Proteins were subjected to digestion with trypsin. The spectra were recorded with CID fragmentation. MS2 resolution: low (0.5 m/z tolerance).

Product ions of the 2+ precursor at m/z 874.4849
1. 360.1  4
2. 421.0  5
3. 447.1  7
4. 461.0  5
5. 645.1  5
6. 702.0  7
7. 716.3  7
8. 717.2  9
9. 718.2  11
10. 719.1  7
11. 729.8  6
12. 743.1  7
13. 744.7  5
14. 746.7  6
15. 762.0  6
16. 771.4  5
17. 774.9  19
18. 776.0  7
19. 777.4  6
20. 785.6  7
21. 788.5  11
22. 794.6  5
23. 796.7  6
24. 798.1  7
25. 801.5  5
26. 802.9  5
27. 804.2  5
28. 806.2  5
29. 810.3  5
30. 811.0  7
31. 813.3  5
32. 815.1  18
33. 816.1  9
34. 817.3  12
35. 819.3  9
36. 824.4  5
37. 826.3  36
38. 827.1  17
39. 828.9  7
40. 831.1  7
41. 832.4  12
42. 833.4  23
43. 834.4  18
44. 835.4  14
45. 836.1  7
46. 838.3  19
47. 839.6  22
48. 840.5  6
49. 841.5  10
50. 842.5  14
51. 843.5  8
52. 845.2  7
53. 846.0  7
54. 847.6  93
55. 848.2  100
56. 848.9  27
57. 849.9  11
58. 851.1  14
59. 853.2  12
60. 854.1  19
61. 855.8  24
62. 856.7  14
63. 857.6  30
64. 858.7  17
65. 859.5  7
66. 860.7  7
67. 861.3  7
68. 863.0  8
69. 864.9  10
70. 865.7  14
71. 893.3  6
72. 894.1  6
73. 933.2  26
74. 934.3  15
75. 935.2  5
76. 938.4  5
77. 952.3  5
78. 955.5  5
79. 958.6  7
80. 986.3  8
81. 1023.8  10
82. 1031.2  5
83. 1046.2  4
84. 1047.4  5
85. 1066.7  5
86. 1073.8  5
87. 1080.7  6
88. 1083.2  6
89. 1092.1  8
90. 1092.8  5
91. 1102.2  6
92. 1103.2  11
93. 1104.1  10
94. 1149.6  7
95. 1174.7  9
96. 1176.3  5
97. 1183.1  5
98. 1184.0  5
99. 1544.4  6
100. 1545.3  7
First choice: VDIFVAGIGTGGTISGVGK
Probability: 0.90
Could also be: none
Modifications: none
Theoretical neutral mass: 1746.9516 Da
Mass error: +2.1 ppm
Explained intensity: 13%
Measured neutral mass: 1746.955 Da
Order taken from the database: V1-A6, G9-T10, G12-S15, G16-K19
Peak labels:
* 933.2 = y11
* 854.1 = b9-H2O
* 774.9 = y9
* 815.1 = b8
* 934.3 = y11 M+1
* 718.2 = y8
* 1103.2 = y13
* 816.1 = b8 M+1
* 776.0 = y9 M+1
* 645.1 = b6
* 360.1 = y4
* 1046.2 = y12